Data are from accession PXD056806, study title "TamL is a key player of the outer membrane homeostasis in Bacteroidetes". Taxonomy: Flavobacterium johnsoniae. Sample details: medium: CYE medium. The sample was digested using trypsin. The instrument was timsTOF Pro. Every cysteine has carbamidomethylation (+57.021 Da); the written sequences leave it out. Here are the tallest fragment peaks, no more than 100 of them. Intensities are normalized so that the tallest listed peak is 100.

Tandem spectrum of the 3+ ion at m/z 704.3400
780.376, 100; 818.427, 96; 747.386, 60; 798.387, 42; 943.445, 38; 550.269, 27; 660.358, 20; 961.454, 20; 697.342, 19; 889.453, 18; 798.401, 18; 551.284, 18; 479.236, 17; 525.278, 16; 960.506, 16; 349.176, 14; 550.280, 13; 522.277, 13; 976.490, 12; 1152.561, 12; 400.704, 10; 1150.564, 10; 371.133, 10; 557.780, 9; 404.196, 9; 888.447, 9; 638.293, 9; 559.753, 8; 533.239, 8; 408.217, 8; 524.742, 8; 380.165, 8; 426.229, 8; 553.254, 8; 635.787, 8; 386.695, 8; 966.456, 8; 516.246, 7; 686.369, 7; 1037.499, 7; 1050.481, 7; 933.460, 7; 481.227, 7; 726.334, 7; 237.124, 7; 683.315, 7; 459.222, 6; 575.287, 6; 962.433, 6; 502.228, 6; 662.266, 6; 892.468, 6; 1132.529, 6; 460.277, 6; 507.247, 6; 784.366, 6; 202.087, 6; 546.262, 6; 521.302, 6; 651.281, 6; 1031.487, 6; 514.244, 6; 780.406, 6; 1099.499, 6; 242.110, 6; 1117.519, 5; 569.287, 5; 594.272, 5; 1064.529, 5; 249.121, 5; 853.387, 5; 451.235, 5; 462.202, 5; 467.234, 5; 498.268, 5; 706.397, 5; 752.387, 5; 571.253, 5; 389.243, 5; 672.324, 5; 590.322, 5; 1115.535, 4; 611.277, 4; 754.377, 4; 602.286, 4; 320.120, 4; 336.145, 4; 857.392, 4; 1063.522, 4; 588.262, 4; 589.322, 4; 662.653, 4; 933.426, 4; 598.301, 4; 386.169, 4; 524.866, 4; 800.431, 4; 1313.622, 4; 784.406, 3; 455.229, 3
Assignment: HGANVAFTYSSSAASAEALEK (very strong)
PTMs: none; Calculated mass: 2109.9967 Da; Precursor mass error: +0.7 ppm; Intensity explained: 59%; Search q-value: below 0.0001; Source protein: 3-oxoacyl-[acyl-carrier-protein] reductase (SAMN05444388_11097, A0A1M5SSH6); Protein positions: 29-49; Organism: Flavobacterium johnsoniae; Observed mass: 2109.998 Da
Ion assignments: 389.243 = y3, 460.277 = y4, 589.322 = y5, 660.358 = y6, 747.386 = y7, 818.427 = y8, 889.453 = y9, 976.490 = y10, 1063.522 = y11, 1150.564 = y12, 1313.622 = y13, 380.165 = b4, 479.236 = b5, 550.269 = b6, 697.342 = b7, 349.176 = b7^2, 798.387 = b8, 961.454 = b9, 481.227 = b9^2, 524.742 = b10^2, 726.334 = b15^2, 800.431 = y8-H2O, 400.704 = y8-H2O^2, 1132.529 = y12-H2O, 462.202 = b5-NH3, 533.239 = b6-NH3, 780.376 = b8-H2O, 943.445 = b9-H2O, 1117.519 = b11-H2O, 559.753 = b11-NH3^2, 638.293 = b13-H2O^2, 853.387 = b18-NH3^2, 522.277 = a6, 933.460 = a9